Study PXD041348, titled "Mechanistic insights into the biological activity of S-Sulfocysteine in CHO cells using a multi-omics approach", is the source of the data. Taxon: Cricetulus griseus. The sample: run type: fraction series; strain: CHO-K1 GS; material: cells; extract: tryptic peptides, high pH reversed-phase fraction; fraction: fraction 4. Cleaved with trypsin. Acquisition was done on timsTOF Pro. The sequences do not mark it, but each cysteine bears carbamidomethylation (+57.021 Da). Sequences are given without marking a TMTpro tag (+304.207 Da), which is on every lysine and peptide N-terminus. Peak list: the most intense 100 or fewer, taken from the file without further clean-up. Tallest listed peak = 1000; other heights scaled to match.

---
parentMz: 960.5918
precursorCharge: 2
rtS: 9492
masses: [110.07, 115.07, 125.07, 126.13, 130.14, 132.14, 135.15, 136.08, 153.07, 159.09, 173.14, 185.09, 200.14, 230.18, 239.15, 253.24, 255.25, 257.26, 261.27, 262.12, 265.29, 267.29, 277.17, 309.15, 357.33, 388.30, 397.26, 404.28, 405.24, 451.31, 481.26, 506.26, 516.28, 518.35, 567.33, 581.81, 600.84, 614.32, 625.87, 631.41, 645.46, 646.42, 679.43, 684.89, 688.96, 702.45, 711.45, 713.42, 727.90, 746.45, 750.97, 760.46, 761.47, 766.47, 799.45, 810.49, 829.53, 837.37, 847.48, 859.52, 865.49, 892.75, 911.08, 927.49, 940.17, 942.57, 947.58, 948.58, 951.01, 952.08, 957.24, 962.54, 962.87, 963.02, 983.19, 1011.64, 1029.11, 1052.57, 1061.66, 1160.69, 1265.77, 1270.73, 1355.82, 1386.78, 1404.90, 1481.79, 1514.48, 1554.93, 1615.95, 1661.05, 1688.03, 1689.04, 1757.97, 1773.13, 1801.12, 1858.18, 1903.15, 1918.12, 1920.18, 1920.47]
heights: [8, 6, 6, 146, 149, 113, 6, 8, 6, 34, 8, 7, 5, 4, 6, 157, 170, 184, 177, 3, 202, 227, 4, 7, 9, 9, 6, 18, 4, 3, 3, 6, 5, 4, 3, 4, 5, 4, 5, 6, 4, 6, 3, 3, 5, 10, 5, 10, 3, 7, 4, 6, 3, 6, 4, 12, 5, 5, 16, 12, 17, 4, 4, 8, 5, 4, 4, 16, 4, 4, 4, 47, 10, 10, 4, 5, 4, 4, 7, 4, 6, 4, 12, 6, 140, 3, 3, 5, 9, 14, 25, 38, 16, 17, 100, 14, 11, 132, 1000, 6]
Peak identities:
ion	m/z
y4	516.28
y5 +K	948.58
y6 +I	1061.66
b1 +V	404.28
b3 +NL	631.41
b5 +EV	859.52
b7 +IK	1404.90
b9 +PW	1688.03
b10 +I	1801.12
p-NH3++	952.08
p	1920.18
immonium W	159.09
reporter ion	126.13
reporter ion	130.14
reporter ion	132.14
reporter ion	135.15
b9 iso1	1689.04
Peptide: VNLEVIKPWIT
Assignment confidence: highly likely, 90%
Mods: only the fixed ones; Calculated monoisotopic mass: 1919.1741 Da; Precursor error: -2.6 ppm; Share of listed intensity explained: 51%; Observed mass: 1919.169 Da; Cleavage: one end was not made by the enzyme; Order taken from the database: N2-L3, E4-V5, P8-W9